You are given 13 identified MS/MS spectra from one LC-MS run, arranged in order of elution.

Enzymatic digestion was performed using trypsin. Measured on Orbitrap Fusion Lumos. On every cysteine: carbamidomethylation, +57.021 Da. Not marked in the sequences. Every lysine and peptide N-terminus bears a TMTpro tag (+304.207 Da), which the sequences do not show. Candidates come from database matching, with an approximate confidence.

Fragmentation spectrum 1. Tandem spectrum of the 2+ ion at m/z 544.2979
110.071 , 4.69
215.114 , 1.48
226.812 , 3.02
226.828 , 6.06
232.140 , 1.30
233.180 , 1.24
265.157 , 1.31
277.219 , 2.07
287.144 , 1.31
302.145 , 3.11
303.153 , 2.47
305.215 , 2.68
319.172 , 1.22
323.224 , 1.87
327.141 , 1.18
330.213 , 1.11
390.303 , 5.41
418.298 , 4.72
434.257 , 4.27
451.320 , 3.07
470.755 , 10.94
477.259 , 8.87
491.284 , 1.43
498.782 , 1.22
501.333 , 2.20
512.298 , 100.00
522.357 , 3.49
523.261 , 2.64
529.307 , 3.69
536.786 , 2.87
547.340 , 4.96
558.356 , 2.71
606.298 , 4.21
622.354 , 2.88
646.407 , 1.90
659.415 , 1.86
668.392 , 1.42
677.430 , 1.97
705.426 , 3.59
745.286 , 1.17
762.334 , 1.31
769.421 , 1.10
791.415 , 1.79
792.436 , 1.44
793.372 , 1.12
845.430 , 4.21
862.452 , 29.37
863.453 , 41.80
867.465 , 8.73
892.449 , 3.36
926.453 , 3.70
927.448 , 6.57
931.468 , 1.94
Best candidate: LM[Oxidation]GFSGR [90%]
Theoretical neutral mass: 1086.5817 Da
Bond coverage: 5 of 6
Measured neutral mass: 1086.581 Da
Stretches of unproven order: G6-R7
Explained peaks: 512.298 precursor-CH4SO++ | 390.303 a1 | 418.298 b1 | 606.298 y6-CH4SO | 705.426 b4-CH4SO | 302.145 y3-NH3 | 622.354 b3 | 558.356 b3-CH4SO | 305.215 intact tag | 523.261 y5 | 501.333 b2-CH4SO | 215.114 y2-NH3 | 232.140 y2 | 319.172 y3 | 327.141 y6-NH3++ | 769.421 b4

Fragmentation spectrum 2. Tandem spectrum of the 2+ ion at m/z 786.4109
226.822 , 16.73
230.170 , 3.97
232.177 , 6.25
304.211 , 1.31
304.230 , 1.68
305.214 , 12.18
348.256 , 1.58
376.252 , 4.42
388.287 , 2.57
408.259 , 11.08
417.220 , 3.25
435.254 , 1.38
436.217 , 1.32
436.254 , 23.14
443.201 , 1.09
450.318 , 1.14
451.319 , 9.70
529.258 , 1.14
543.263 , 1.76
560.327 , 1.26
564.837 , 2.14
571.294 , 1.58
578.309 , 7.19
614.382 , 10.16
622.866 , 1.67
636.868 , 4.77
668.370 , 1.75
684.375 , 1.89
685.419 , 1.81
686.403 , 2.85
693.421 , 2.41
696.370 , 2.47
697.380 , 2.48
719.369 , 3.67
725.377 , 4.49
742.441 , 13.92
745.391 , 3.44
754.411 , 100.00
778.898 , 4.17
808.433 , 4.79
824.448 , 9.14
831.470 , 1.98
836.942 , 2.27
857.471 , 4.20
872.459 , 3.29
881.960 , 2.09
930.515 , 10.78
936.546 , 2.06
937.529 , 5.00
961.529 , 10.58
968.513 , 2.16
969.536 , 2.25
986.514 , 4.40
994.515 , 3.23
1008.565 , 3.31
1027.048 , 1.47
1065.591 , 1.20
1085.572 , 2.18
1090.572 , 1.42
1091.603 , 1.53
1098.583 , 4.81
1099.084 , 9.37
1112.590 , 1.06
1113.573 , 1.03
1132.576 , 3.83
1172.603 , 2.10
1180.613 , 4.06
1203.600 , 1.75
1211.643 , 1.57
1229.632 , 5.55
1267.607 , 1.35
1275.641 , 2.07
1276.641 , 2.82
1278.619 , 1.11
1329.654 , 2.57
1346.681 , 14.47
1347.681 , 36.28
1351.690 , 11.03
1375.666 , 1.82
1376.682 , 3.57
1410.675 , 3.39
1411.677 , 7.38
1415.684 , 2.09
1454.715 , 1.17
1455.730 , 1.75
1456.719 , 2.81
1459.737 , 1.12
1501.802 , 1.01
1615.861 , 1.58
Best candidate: ASDFVLAM[Oxidation]GQGR [90%]
Theoretical neutral mass: 1570.8098 Da
Bond coverage: 7 of 11
Measured neutral mass: 1570.807 Da
Stretches of unproven order: S2-D3, G9-R12
Explained peaks: 754.411 precursor-CH4SO++ | 305.214 intact tag | 930.515 y9-CH4SO | 824.448 b5 | 578.309 b3 | 937.529 b6 | 725.377 b4 | 376.252 b1 | 1132.576 y11-CH4SO | 1008.565 b7 | 417.220 y4 | 994.515 y9 | 697.380 a4 | 684.375 y7-CH4SO | 348.256 a1 | 571.294 y6-CH4SO | 1091.603 b8-CH4SO

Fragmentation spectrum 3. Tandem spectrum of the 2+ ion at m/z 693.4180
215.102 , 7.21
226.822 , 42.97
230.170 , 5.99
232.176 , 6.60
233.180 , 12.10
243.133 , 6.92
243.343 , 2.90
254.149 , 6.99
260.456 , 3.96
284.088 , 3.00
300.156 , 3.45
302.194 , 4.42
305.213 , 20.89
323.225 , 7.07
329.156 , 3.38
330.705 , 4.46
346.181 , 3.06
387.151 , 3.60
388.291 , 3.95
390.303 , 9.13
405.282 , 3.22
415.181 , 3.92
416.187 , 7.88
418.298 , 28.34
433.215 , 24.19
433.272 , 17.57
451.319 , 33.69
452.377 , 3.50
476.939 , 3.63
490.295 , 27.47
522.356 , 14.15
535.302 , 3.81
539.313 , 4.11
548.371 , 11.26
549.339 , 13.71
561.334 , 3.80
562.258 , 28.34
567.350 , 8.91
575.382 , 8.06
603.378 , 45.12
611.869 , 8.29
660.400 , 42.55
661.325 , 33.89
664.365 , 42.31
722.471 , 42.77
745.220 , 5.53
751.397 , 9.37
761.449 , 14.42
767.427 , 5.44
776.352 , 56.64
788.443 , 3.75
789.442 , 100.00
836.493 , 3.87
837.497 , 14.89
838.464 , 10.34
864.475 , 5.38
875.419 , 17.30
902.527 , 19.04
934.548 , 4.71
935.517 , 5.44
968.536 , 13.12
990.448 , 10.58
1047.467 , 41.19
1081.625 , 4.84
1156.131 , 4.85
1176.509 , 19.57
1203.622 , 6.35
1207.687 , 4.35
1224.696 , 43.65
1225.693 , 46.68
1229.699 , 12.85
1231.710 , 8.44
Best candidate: LMDSIAK [99%]
Theoretical neutral mass: 1384.8245 Da
Bond coverage: 6 of 6
Measured neutral mass: 1384.821 Da
Stretches of unproven order: none
Explained peaks: 722.471 y4 | 664.365 b3 | 451.319 y1 | 418.298 b1 | 305.213 intact tag | 837.497 y5 | 522.356 y2 | 549.339 b2 | 968.536 y6 | 751.397 b4 | 390.303 a1 | 935.517 b6 | 864.475 b5

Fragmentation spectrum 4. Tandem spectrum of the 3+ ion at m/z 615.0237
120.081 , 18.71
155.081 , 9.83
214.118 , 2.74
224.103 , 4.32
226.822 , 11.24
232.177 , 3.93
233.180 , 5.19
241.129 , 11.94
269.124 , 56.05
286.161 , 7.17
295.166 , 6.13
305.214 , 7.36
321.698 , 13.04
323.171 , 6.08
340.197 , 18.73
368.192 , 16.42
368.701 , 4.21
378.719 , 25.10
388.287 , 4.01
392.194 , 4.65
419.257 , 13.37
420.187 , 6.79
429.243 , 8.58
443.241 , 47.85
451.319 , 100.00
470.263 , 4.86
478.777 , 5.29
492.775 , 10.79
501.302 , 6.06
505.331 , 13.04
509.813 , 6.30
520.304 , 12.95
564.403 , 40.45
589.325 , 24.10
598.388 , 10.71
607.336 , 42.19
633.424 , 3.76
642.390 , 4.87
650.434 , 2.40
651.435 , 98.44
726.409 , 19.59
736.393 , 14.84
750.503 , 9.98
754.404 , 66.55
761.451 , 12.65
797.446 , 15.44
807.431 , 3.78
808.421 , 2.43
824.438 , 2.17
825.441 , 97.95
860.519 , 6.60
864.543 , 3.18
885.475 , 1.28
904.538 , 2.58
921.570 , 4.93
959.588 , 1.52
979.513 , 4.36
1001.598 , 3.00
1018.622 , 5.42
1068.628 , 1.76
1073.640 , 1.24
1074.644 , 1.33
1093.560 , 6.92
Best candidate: NTSFAPGNVSIK [99%]
Theoretical neutral mass: 1842.0496 Da
Bond coverage: 11 of 11
Measured neutral mass: 1842.049 Da
Stretches of unproven order: none
Explained peaks: 451.319 y1 | 651.435 y3 | 825.441 b5 | 754.404 b4 | 269.124 int PGN | 607.336 b3 | 564.403 y2 | 589.325 b3-H2O | 726.409 a4 | 120.081 Imm-F | 368.192 int PGNV | 797.446 a5 | 736.393 b4-H2O | 419.257 b1 | 520.304 b2 | 750.503 y4 | 155.081 int PG | 305.214 intact tag | 1093.560 b8 | 509.813 y7++ | 501.302 y7-NH3++ | 1018.622 y7 | 921.570 y6 | 979.513 b7 | 807.431 b5-H2O | 633.424 y3-H2O | 864.543 y5 | 1001.598 y7-NH3 | 214.118 int NV | 904.538 y6-NH3 | 808.421 b5-NH3

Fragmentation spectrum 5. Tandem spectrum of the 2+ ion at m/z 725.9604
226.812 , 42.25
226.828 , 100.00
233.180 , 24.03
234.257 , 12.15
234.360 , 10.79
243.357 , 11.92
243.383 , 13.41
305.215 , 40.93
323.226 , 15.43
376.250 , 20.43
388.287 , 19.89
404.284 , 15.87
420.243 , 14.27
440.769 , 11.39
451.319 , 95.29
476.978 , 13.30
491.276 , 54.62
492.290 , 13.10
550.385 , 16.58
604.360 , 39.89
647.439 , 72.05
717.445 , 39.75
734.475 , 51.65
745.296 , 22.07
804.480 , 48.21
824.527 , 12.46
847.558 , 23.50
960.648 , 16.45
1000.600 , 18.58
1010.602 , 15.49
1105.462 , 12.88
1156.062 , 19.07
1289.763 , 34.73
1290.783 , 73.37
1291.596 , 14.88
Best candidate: ADILSPVK [99%]
Theoretical neutral mass: 1449.9052 Da
Bond coverage: 7 of 7
Measured neutral mass: 1449.906 Da
Stretches of unproven order: none
Explained peaks: 451.319 y1 | 647.439 y3 | 491.276 b2 | 734.475 y4 | 804.480 b5 | 305.215 intact tag | 604.360 b3 | 717.445 b4 | 847.558 y5 | 376.250 b1 | 1000.600 b7 | 550.385 y2 | 960.648 y6

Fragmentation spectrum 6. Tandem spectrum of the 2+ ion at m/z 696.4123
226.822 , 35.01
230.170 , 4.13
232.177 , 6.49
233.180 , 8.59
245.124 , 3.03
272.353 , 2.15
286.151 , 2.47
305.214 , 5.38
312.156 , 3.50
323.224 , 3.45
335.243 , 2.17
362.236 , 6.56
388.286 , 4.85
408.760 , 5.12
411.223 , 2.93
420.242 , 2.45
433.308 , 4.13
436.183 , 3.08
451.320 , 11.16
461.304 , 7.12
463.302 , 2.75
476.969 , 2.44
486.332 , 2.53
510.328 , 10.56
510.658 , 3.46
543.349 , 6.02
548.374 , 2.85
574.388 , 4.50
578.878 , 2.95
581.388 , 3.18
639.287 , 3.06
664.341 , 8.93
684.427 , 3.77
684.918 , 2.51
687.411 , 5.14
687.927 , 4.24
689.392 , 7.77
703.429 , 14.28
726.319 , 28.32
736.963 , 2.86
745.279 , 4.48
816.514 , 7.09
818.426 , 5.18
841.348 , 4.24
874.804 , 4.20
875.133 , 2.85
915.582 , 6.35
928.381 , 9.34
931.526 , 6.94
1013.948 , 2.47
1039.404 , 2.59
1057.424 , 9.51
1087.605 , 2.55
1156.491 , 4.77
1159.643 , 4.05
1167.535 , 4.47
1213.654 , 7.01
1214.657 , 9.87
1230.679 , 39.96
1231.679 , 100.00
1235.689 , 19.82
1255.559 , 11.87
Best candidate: GVIEIVSGASR [99%]
Theoretical neutral mass: 1390.8105 Da
Bond coverage: 6 of 10
Measured neutral mass: 1390.810 Da
Stretches of unproven order: S7-R11
Explained peaks: 703.429 b4 | 689.392 y7 | 461.304 b2 | 816.514 b5 | 931.526 y9 | 362.236 b1 | 915.582 b6 | 305.214 intact tag | 687.411 precursor-H2O++ | 574.388 b3 | 433.308 a2 | 245.124 y2-NH3

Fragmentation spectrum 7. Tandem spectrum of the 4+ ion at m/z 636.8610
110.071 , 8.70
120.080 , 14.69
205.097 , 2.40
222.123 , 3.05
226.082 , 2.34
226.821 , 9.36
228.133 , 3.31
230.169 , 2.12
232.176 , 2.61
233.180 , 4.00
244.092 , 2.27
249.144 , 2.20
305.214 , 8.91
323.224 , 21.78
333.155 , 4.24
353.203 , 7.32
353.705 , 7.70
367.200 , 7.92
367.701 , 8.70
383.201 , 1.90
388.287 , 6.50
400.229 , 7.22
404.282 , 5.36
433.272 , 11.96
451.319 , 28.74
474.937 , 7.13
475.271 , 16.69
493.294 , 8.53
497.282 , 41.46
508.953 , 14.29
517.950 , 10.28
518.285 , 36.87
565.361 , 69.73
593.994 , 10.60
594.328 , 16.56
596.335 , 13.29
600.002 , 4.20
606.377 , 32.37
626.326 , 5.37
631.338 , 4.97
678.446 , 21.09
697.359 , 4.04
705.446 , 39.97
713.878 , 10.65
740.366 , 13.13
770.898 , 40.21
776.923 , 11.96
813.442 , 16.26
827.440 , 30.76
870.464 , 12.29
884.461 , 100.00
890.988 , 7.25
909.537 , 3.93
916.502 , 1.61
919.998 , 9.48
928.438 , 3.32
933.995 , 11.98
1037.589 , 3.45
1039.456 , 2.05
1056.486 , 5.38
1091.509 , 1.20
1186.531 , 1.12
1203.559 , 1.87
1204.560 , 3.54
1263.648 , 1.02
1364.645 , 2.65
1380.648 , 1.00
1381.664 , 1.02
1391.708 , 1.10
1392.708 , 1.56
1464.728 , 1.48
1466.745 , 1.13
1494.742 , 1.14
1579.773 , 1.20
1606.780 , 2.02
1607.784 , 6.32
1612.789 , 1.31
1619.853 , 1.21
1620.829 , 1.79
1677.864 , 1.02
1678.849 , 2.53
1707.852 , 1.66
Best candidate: VTATYSLRDDGGLNVINK [90%]
Theoretical neutral mass: 2543.4204 Da
Bond coverage: 8 of 17
Measured neutral mass: 2543.415 Da
Stretches of unproven order: T2-D10
Explained peaks: 884.461 b14++ | 565.361 y2 | 770.898 b12++ | 827.440 b13++ | 451.319 y1 | 678.446 y3 | 933.995 b15++ | 713.878 b10++ | 305.214 intact tag | 404.282 b1 | 228.133 int GGL | 1466.745 b11-NH3
Another precursor seems to contribute: TSLVFGQMNEPPGAR, 3+, precursor 636.67. Ions: 400.229 y4 | 493.294 b2 | 497.282 y5 | 606.377 b3 | 626.326 y6 | 705.446 b4 | 740.366 y7 | 909.537 b6 | 1037.589 b7 | 1056.486 y10 | 1203.559 y11

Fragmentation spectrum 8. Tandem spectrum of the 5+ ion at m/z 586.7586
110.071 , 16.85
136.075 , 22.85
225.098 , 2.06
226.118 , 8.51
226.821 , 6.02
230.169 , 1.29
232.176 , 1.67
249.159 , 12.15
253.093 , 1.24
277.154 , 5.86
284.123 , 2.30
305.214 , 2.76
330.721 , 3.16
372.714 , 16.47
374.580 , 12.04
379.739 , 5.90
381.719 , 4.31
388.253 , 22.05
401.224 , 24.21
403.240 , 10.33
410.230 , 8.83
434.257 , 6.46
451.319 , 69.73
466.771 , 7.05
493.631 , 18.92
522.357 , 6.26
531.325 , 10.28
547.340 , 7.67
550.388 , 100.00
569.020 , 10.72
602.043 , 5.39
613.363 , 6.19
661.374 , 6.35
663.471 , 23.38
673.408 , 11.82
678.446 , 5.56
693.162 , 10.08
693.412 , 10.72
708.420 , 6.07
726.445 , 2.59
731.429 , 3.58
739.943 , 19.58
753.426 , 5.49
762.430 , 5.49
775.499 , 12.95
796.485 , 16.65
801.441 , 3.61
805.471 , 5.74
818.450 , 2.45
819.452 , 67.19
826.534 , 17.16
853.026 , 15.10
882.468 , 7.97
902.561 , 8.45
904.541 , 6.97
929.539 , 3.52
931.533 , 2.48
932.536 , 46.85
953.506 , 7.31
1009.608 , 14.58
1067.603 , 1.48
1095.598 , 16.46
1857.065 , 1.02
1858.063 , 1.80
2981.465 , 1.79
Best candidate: RKLDELDLIVVDHPQVK [99%]
Theoretical neutral mass: 2928.7582 Da
Bond coverage: 10 of 16
Measured neutral mass: 2928.757 Da
Stretches of unproven order: R1-D4, E5-D7, V11-D12
Explained peaks: 550.388 y2 | 451.319 y1 | 388.253 y4++ | 739.943 b7++ | 493.631 b7+++ | 110.071 Imm-H | 796.485 b8++ | 853.026 b9++ | 1009.608 b12++ | 775.499 y4 | 374.580 b4+++ | 673.408 b12+++ | 569.020 b9+++ | 531.325 b8+++ | 226.118 int PQ | 902.561 b10++ | 613.363 y8++ | 379.739 y4-NH3++ | 678.446 y3 | 602.043 b10+++ | 731.429 b7-NH3++ | 305.214 intact tag | 726.445 y10++ | 225.098 int DH-CO | 253.093 int DH

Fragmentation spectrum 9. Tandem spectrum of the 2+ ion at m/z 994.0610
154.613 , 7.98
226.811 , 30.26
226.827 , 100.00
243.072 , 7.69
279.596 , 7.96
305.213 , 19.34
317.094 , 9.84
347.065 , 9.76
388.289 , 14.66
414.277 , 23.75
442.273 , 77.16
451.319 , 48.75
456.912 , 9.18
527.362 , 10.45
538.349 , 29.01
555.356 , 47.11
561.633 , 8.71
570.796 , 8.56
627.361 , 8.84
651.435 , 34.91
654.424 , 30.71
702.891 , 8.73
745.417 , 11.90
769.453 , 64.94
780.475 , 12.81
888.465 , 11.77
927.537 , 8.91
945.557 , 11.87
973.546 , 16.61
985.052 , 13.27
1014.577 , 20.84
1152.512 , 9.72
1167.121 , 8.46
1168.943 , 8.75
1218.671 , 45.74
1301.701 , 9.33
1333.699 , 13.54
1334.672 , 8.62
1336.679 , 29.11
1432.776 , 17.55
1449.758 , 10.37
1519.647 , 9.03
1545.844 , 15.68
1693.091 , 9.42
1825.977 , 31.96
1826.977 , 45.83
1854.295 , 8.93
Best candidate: HIVDGFSFELSK [99%]
Theoretical neutral mass: 1986.1072 Da
Bond coverage: 10 of 11
Measured neutral mass: 1986.107 Da
Stretches of unproven order: G5-F6
Explained peaks: 442.273 b1 | 769.453 b4 | 451.319 y1 | 555.356 b2 | 1218.671 y8 | 651.435 y3 | 654.424 b3 | 1336.679 b9 | 538.349 y2 | 414.277 a1 | 1014.577 y6 | 305.213 intact tag | 1432.776 y10 | 973.546 b6 | 1545.844 y11 | 1333.699 y9 | 985.052 precursor-H2O++ | 780.475 y4 | 527.362 a2 | 1449.758 b10 | 927.537 y5

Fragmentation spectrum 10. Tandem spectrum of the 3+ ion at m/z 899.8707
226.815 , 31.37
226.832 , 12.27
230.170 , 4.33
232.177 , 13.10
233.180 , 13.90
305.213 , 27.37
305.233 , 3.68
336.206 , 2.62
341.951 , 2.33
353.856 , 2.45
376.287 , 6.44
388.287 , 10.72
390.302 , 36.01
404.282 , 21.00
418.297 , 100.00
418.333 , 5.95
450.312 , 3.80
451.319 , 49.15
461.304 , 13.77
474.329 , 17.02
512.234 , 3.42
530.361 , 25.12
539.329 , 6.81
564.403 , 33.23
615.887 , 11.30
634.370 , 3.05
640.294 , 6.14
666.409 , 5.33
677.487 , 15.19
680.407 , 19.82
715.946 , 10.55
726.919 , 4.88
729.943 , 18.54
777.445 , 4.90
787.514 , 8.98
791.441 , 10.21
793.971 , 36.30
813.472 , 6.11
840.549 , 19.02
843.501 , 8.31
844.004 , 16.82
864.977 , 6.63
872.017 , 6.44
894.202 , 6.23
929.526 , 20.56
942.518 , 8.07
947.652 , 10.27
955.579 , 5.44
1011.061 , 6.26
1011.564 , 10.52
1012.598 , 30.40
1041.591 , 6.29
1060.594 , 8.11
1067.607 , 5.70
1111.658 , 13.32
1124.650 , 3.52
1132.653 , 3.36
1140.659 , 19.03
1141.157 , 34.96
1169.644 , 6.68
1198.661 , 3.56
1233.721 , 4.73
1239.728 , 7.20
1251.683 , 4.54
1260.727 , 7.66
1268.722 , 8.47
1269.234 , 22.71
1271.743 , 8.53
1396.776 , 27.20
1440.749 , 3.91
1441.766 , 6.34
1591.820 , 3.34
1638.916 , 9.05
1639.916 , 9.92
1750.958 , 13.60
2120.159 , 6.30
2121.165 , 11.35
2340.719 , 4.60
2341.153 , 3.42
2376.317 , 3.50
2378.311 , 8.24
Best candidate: IPKPGEEVQVGDYLLK [99%]
Theoretical neutral mass: 2696.5934 Da
Bond coverage: 12 of 15
Measured neutral mass: 2696.590 Da
Stretches of unproven order: P2-K3, P4-E6
Explained peaks: 418.297 b1 | 451.319 y1 | 793.971 b9++ | 390.302 a1 | 1141.157 y15++ M+1 | 564.403 y2 | 1012.598 y6 | 305.213 intact tag | 530.361 int PK | 929.526 b12++ | 680.407 b7++ | 1140.659 y15++ | 840.549 y4 | 729.943 b8++ | 474.329 b3++ | 844.004 b10++ M+1 | 677.487 y3 | 1750.958 y13 | 1111.658 y7 | 615.887 b6++ | 1011.564 b13++ M+1 | 947.652 b3 | 843.501 b10++ | 942.518 int PKPGEE | 1239.728 y8 | 872.017 b11++ | 1011.061 b13++ | 894.202 precursor-NH3+++ | 640.294 int PGEEVQ | 813.472 int PKPGE | 1067.607 b14++ | 955.579 y5 | 512.234 int PGEEV

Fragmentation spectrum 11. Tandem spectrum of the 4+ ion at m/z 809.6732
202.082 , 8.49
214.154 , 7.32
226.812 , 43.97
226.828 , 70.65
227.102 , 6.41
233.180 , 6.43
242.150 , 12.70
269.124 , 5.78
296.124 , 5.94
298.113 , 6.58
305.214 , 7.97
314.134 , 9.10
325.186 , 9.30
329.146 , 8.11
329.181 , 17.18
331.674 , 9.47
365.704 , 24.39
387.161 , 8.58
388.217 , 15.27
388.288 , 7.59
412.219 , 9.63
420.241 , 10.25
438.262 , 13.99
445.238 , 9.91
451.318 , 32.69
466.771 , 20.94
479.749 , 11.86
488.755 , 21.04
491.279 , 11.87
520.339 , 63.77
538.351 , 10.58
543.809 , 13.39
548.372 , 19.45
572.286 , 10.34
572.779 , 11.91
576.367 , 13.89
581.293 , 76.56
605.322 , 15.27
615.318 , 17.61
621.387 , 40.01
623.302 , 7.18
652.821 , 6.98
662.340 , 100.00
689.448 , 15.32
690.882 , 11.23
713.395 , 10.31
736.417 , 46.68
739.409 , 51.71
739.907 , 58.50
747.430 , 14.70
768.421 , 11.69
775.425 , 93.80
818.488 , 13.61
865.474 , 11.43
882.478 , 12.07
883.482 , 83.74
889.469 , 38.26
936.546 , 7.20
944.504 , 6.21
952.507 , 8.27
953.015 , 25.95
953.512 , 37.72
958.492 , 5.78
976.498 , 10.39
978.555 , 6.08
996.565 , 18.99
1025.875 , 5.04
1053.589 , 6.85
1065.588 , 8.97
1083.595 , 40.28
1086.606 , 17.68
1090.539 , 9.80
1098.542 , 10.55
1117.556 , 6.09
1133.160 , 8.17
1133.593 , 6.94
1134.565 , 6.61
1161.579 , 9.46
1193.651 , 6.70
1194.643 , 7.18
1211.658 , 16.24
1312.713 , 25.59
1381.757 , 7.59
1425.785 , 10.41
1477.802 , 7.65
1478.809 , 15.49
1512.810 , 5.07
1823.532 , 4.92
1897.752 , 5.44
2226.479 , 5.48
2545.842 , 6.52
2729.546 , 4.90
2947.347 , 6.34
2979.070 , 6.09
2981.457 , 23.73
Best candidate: DANGINSNATSASLQLTQTLFDMSK [90%]
Theoretical neutral mass: 3234.6688 Da
Bond coverage: 11 of 24
Measured neutral mass: 3234.664 Da
Stretches of unproven order: T10-M23
Explained peaks: 662.340 b4 | 775.425 b5 | 520.339 y2-H2O | 889.469 b6 | 451.318 y1 | 329.181 int SLQ | 605.322 b3 | 747.430 a5 | 491.279 b2 | 538.351 y2 | 976.498 b7 | 420.241 b1 | 1090.539 b8 | 1161.579 b9 | 387.161 int NSNA | 305.214 intact tag | 958.492 b7-H2O

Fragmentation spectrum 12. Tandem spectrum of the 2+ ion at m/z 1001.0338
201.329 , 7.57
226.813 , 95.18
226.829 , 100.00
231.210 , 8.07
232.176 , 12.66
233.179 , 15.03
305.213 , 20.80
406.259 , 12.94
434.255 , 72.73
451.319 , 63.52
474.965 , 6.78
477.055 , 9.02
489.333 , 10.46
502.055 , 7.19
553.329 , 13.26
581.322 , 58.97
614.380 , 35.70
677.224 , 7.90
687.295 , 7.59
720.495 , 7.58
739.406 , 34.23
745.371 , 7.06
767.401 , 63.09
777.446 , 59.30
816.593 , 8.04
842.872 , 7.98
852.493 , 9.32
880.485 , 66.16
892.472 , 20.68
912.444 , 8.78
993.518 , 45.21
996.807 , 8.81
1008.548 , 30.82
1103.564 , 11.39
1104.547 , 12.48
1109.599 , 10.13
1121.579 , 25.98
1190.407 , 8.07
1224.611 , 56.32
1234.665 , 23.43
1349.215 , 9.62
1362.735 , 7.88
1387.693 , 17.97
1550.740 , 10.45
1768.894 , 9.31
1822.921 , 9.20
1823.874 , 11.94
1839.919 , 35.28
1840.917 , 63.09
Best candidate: EFWLQTDYYK [99%]
Theoretical neutral mass: 2000.0541 Da
Bond coverage: 9 of 9
Measured neutral mass: 2000.053 Da
Stretches of unproven order: none
Explained peaks: 434.255 b1 | 880.485 b4 | 451.319 y1 | 767.401 b3 | 777.446 y3 | 581.322 b2 | 1224.611 b7 | 993.518 y5 | 614.380 y2 | 739.406 a3 | 1008.548 b5 | 1121.579 y6 | 1234.665 y7 | 305.213 intact tag | 892.472 y4 | 1387.693 b8 | 553.329 a2 | 406.259 a1 | 1104.547 y6-NH3 | 1103.564 y6-H2O | 1550.740 b9 | 1109.599 b6 | 852.493 a4

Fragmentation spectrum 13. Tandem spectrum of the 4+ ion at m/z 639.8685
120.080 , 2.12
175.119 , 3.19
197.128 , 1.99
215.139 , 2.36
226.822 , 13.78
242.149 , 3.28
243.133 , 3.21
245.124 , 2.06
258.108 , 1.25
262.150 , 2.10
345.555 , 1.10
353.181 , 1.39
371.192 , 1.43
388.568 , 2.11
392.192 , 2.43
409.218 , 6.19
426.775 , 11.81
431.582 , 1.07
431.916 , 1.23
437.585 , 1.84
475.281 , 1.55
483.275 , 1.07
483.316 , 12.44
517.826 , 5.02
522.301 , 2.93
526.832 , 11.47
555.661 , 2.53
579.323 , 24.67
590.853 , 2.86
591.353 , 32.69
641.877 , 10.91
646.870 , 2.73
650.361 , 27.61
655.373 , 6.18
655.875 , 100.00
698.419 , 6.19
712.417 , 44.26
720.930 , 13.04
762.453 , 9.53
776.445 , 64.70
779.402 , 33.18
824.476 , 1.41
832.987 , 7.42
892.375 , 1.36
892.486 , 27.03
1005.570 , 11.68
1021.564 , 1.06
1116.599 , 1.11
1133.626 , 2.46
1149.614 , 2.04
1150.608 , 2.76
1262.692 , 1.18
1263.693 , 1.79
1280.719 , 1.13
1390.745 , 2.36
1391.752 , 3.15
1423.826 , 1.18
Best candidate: KDLSEELQILEAGLFSR [99%]
Theoretical neutral mass: 2555.4456 Da
Bond coverage: 15 of 16
Measured neutral mass: 2555.445 Da
Stretches of unproven order: K1-D2
Explained peaks: 655.875 b6++ | 776.445 b8++ | 712.417 b7++ | 779.402 y7 | 591.353 b5++ | 650.361 y6 | 892.486 y8 | 579.323 y5 | 483.316 b3++ | 426.775 b2++ | 1005.570 y9 | 526.832 b4++ | 832.987 b9++ | 409.218 y3 | 517.826 b4-H2O++ | 242.149 int LQ | 243.133 int EL | 175.119 y1 | 522.301 y4 | 646.870 b6-H2O++ | 1133.626 y10 | 392.192 y3-NH3 | 215.139 int EL-CO | 120.080 Imm-F | 262.150 y2 | 245.124 y2-NH3 | 371.192 int ELQ | 824.476 b9-NH3++ | 353.181 int ELQ-H2O | 258.108 int EAG | 1423.826 b7 | 1116.599 y10-NH3